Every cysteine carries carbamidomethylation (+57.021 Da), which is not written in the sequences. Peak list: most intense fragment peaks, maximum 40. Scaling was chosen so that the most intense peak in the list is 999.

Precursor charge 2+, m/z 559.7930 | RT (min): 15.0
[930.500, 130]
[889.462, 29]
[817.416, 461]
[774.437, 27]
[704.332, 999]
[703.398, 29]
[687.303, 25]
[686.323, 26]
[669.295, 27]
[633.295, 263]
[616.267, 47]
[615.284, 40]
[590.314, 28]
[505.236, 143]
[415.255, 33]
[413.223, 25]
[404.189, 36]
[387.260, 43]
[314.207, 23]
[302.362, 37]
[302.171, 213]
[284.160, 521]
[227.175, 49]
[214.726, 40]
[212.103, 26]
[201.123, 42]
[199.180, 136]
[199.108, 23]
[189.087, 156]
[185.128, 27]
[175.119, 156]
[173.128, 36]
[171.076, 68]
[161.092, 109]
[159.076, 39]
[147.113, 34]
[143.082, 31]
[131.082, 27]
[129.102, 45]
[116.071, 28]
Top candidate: TSLIAQTNDR
Probability correct: 0.99
Modified residues: none
Molecular formula: C45H79N15O18
Calculated monoisotopic mass: 1117.5728 Da
Explained intensity: 88%
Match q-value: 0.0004
Protein match: Phosphocholine hydrolase Lem3 (lem3, Q5ZXN5)
Protein's organism: Legionella pneumophila
Residues the ladder does not order: T1-S2, N8-D9
Fragment ions: 161.092 a2, 171.076 b2-H2O, 173.128 int(SL-CO), 175.119 y1, 185.128 int(IA), 189.087 b2, 199.180 int(LI-CO), 201.123 int(SL), 227.175 int(LI), 284.160 b3-H2O, 302.171 b3, 314.207 int(SLI), 387.260 a4, 404.189 y3, 415.255 b4, 505.236 y4, 615.284 y5-H2O, 616.267 y5-NH3, 633.295 y5, 686.323 y6-H2O, 687.303 y6-NH3, 704.332 y6, 817.416 y7, 930.500 y8

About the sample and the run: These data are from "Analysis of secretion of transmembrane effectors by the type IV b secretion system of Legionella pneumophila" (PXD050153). The biological material was derived from Legionella pneumophila. Digestion of the proteins employed trypsin. Peptides were fragmented with HCD and the spectra were recorded on Q Exactive.